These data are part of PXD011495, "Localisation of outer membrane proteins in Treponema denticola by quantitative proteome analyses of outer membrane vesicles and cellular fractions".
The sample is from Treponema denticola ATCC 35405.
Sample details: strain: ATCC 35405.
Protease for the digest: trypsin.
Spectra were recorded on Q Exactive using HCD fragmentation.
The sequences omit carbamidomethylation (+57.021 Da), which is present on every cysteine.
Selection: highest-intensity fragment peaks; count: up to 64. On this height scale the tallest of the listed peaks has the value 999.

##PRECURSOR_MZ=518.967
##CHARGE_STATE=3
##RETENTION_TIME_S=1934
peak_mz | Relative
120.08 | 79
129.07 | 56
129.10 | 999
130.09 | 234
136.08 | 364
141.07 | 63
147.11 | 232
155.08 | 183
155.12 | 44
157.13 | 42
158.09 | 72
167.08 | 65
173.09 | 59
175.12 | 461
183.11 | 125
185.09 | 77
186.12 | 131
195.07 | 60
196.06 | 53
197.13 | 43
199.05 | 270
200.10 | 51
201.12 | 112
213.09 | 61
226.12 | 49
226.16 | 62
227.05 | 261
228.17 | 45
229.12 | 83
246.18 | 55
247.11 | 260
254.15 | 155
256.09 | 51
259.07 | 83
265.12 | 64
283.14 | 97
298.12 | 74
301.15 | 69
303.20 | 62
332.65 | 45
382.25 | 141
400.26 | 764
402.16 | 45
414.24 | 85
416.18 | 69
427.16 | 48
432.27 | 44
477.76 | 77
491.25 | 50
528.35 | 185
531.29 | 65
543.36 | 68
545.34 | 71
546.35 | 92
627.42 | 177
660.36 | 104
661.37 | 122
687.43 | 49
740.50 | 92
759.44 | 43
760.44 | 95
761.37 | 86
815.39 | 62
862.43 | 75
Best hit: LDGKDSAQIVKPGVK 99%
Modified residues: none
Chemical formula: C68H119N19O22
Matched intensity: 43%
Bond coverage: 8 of 14
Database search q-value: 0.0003
Species: Treponema denticola
Measured neutral mass: 1553.879 Da
Order not shown by the fragments: L1-D2, G3-Q8
Annotation: 129.10 is y1-H2O, 130.09 is y1-NH3, 147.11 is y1, 201.12 is a2, 228.17 is y2-H2O, 229.12 is b2, 246.18 is y2, 254.15 is int(PGV), 301.15 is int(DGK), 303.20 is y3, 382.25 is y4-H2O, 400.26 is y4, 416.18 is int(DGKD), 528.35 is y5, 627.42 is y6, 740.50 is y7, 815.39 is b8